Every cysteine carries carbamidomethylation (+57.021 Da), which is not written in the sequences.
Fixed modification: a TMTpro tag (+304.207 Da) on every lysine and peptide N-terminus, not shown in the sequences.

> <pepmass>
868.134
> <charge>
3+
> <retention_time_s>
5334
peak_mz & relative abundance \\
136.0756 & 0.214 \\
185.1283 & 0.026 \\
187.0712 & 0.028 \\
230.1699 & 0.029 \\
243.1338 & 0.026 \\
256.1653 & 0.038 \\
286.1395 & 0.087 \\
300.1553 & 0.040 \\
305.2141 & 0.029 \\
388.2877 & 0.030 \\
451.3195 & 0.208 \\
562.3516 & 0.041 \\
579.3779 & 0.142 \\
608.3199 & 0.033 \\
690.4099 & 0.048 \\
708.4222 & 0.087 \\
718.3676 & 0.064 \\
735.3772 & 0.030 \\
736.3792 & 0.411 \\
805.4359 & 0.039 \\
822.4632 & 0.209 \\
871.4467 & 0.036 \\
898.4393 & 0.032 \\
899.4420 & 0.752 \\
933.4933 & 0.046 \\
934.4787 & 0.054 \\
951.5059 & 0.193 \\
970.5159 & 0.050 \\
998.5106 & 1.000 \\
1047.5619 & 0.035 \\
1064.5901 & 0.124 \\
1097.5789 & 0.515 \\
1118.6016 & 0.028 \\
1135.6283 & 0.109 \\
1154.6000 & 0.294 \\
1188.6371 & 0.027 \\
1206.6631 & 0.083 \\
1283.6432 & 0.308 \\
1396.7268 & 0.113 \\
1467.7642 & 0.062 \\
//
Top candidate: DTSQYVVGELAALENEQK, 0.99
Modified residues: only the fixed ones
Molecular formula: C101[13C]14H186N24[15N]4O39
Calculated monoisotopic mass: 2601.3783 Da
Matched intensity: 97%
Bond coverage: 15 of 17
What each peak is: imm(Y) at 136.0756 | internal-LA at 185.1283 | internal-GE at 187.0712 | internal-EL at 243.1338 | internal-VVG at 256.1653 | internal-VGE at 286.1395 | internal-GEL at 300.1553 | intact tag at 305.2141 | y1 at 451.3195 | y2-NH3 at 562.3516 | y2 at 579.3779 | b3 at 608.3199 | y3-H2O at 690.4099 | y3 at 708.4222 | b4-H2O at 718.3676 | b4 at 736.3792 | y4-NH3 at 805.4359 | y4 at 822.4632 | a5 at 871.4467 | b5 at 899.4420 | y5-H2O at 933.4933 | y5-NH3 at 934.4787 | y5 at 951.5059 | a6 at 970.5159 | b6 at 998.5106 | y6-NH3 at 1047.5619 | y6 at 1064.5901 | b7 at 1097.5789 | y7-NH3 at 1118.6016 | y7 at 1135.6283 | b8 at 1154.6000 | y8 at 1206.6631 | b9 at 1283.6432 | b10 at 1396.7268 | b11 at 1467.7642

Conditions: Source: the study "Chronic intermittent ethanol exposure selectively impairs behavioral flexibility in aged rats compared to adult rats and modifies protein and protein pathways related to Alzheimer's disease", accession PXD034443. The sample is from Rattus norvegicus. The proteins underwent trypsin digestion. The mass spectrometer was Q Exactive HF.